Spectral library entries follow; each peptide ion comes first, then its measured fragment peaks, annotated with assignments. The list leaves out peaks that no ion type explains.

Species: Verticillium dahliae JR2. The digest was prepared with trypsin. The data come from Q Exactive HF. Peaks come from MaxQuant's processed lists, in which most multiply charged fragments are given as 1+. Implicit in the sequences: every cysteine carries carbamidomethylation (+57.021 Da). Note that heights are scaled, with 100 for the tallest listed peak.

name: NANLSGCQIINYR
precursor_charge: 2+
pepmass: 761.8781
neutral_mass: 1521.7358
peaks:
  - mz: 136.076
    rel_int: 17
    annotation: "Imm-Y"
  - mz: 158.093
    rel_int: 14
    annotation: "a2"
  - mz: 169.061
    rel_int: 7
    annotation: "b2-17"
  - mz: 175.119
    rel_int: 11
    annotation: "y1"
  - mz: 186.088
    rel_int: 33
    annotation: "b2"
  - mz: 200.140
    rel_int: 10
    annotation: "internal NL-28"
  - mz: 228.135
    rel_int: 7
    annotation: "internal NL"
  - mz: 283.104
    rel_int: 7
    annotation: "b3-17"
  - mz: 300.131
    rel_int: 21
    annotation: "b3"
  - mz: 338.182
    rel_int: 8
    annotation: "y2"
  - mz: 413.215
    rel_int: 8
    annotation: "b4"
  - mz: 452.226
    rel_int: 20
    annotation: "y3"
  - mz: 565.309
    rel_int: 23
    annotation: "y4"
  - mz: 678.400
    rel_int: 7
    annotation: "y5"
  - mz: 806.454
    rel_int: 13
    annotation: "y6"
  - mz: 966.486
    rel_int: 12
    annotation: "y7"
  - mz: 1023.506
    rel_int: 52
    annotation: "y8"
  - mz: 1093.510
    rel_int: 6
    annotation: "y9-17"
  - mz: 1110.537
    rel_int: 100
    annotation: "y9"
  - mz: 1223.624
    rel_int: 28
    annotation: "y10"
  - mz: 1337.663
    rel_int: 13
    annotation: "y11"
Confidence: 99%

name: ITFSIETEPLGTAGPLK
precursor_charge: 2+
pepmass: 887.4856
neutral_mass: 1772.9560
peaks:
  - mz: 173.129
    rel_int: 5
    annotation: "internal SI-28"
  - mz: 187.144
    rel_int: 7
    annotation: "a2"
  - mz: 197.129
    rel_int: 7
    annotation: "b2-18"
  - mz: 201.124
    rel_int: 2
    annotation: "internal SI"
  - mz: 207.114
    rel_int: 2
    annotation: "internal FS-28"
  - mz: 215.139
    rel_int: 14
    annotation: "b2"
  - mz: 221.128
    rel_int: 3
    annotation: "internal TF-28"
  - mz: 235.109
    rel_int: 3
    annotation: "internal FS"
  - mz: 243.135
    rel_int: 3
    annotation: "internal IE"
  - mz: 249.124
    rel_int: 5
    annotation: "internal TF"
  - mz: 268.166
    rel_int: 2
    annotation: "internal PLG"
  - mz: 318.145
    rel_int: 11
    annotation: "internal TFS-18"
  - mz: 336.155
    rel_int: 3
    annotation: "internal TFS"
  - mz: 344.195
    rel_int: 9
    annotation: "b3-18"
  - mz: 357.249
    rel_int: 6
    annotation: "y3"
  - mz: 414.272
    rel_int: 20
    annotation: "y4"
  - mz: 431.229
    rel_int: 34
    annotation: "b4-18"
  - mz: 449.239
    rel_int: 8
    annotation: "b4"
  - mz: 485.307
    rel_int: 8
    annotation: "y5"
  - mz: 586.356
    rel_int: 3
    annotation: "y6"
  - mz: 835.499
    rel_int: 2
    annotation: "y9-18"
  - mz: 853.515
    rel_int: 100
    annotation: "y9"
  - mz: 964.547
    rel_int: 3
    annotation: "y10-18"
  - mz: 982.555
    rel_int: 20
    annotation: "y10"
  - mz: 1065.586
    rel_int: 2
    annotation: "y11-18"
  - mz: 1083.605
    rel_int: 55
    annotation: "y11"
  - mz: 1194.635
    rel_int: 15
    annotation: "y12-18"
  - mz: 1212.648
    rel_int: 65
    annotation: "y12"
  - mz: 1325.736
    rel_int: 9
    annotation: "y13"
  - mz: 1412.767
    rel_int: 26
    annotation: "y14"
Confidence: 99%

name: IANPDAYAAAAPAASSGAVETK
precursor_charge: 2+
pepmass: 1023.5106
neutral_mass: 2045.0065
peaks:
  - mz: 185.128
    rel_int: 4
    annotation: "b2"
  - mz: 213.086
    rel_int: 5
    annotation: "internal PD"
  - mz: 248.160
    rel_int: 4
    annotation: "y2"
  - mz: 284.124
    rel_int: 14
    annotation: "internal PDA"
  - mz: 299.172
    rel_int: 5
    annotation: "b3"
  - mz: 447.189
    rel_int: 7
    annotation: "internal PDAY"
  - mz: 476.274
    rel_int: 4
    annotation: "y4"
  - mz: 565.260
    rel_int: 4
    annotation: "b6-17"
  - mz: 582.291
    rel_int: 5
    annotation: "b6"
  - mz: 589.263
    rel_int: 7
    annotation: "internal PDAYAA"
  - mz: 691.363
    rel_int: 7
    annotation: "y7"
  - mz: 728.327
    rel_int: 5
    annotation: "b7-17"
  - mz: 745.353
    rel_int: 8
    annotation: "b7"
  - mz: 778.393
    rel_int: 10
    annotation: "y8"
  - mz: 816.393
    rel_int: 5
    annotation: "b8"
  - mz: 849.427
    rel_int: 6
    annotation: "y9"
  - mz: 887.420
    rel_int: 4
    annotation: "b9"
  - mz: 958.456
    rel_int: 4
    annotation: "b10"
  - mz: 1017.521
    rel_int: 100
    annotation: "y11"
  - mz: 1088.558
    rel_int: 48
    annotation: "y12"
  - mz: 1159.595
    rel_int: 44
    annotation: "y13"
  - mz: 1230.632
    rel_int: 39
    annotation: "y14"
  - mz: 1301.669
    rel_int: 39
    annotation: "y15"
  - mz: 1464.734
    rel_int: 22
    annotation: "y16"
Confidence: 99%

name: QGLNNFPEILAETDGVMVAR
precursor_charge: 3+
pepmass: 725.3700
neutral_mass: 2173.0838
peaks:
  - mz: 173.093
    rel_int: 4
    annotation: "internal AE-28"
  - mz: 175.119
    rel_int: 12
    annotation: "y1"
  - mz: 185.129
    rel_int: 5
    annotation: "internal LA"
  - mz: 201.087
    rel_int: 13
    annotation: "internal AE"
  - mz: 227.103
    rel_int: 20
    annotation: "internal PE"
  - mz: 246.156
    rel_int: 11
    annotation: "y2"
  - mz: 340.187
    rel_int: 10
    annotation: "internal PEI"
  - mz: 345.224
    rel_int: 9
    annotation: "y3"
  - mz: 476.265
    rel_int: 35
    annotation: "y4"
  - mz: 510.229
    rel_int: 17
    annotation: "b5-17"
  - mz: 575.336
    rel_int: 4
    annotation: "y5"
  - mz: 632.356
    rel_int: 100
    annotation: "y6"
  - mz: 656.315
    rel_int: 4
    annotation: "b6-18"
  - mz: 657.298
    rel_int: 55
    annotation: "b6-17"
  - mz: 674.325
    rel_int: 27
    annotation: "b6"
  - mz: 747.384
    rel_int: 52
    annotation: "y7"
  - mz: 848.432
    rel_int: 72
    annotation: "y8"
  - mz: 882.407
    rel_int: 5
    annotation: "b8-18"
  - mz: 883.396
    rel_int: 15
    annotation: "b8-17"
  - mz: 900.423
    rel_int: 72
    annotation: "b8"
  - mz: 959.460
    rel_int: 17
    annotation: "y9-18"
  - mz: 977.469
    rel_int: 84
    annotation: "y9"
  - mz: 996.479
    rel_int: 26
    annotation: "b9-17"
  - mz: 1013.507
    rel_int: 23
    annotation: "b9"
  - mz: 1030.498
    rel_int: 12
    annotation: "y10-18"
  - mz: 1031.489
    rel_int: 4
    annotation: "y10-17"
  - mz: 1048.512
    rel_int: 85
    annotation: "y10"
  - mz: 1109.574
    rel_int: 4
    annotation: "b10-17"
  - mz: 1161.601
    rel_int: 22
    annotation: "y11"
Confidence: 99%

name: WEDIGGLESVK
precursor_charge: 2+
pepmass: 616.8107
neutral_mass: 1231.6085
peaks:
  - mz: 86.097
    rel_int: 47
    annotation: "Imm-L/I"
  - mz: 129.103
    rel_int: 15
    annotation: "y1-18"
  - mz: 130.087
    rel_int: 10
    annotation: "y1-17"
  - mz: 147.113
    rel_int: 21
    annotation: "y1"
  - mz: 159.092
    rel_int: 100
    annotation: "Imm-W"
  - mz: 228.134
    rel_int: 9
    annotation: "internal IGG"
  - mz: 246.182
    rel_int: 8
    annotation: "y2"
  - mz: 288.134
    rel_int: 21
    annotation: "a2"
  - mz: 316.129
    rel_int: 25
    annotation: "b2"
  - mz: 333.213
    rel_int: 26
    annotation: "y3"
  - mz: 431.157
    rel_int: 22
    annotation: "b3"
  - mz: 462.256
    rel_int: 15
    annotation: "y4"
  - mz: 632.362
    rel_int: 19
    annotation: "y6"
  - mz: 689.383
    rel_int: 93
    annotation: "y7"
  - mz: 802.467
    rel_int: 36
    annotation: "y8"
  - mz: 917.493
    rel_int: 81
    annotation: "y9"
  - mz: 1028.525
    rel_int: 16
    annotation: "y10-18"
  - mz: 1046.537
    rel_int: 42
    annotation: "y10"
Confidence: 99%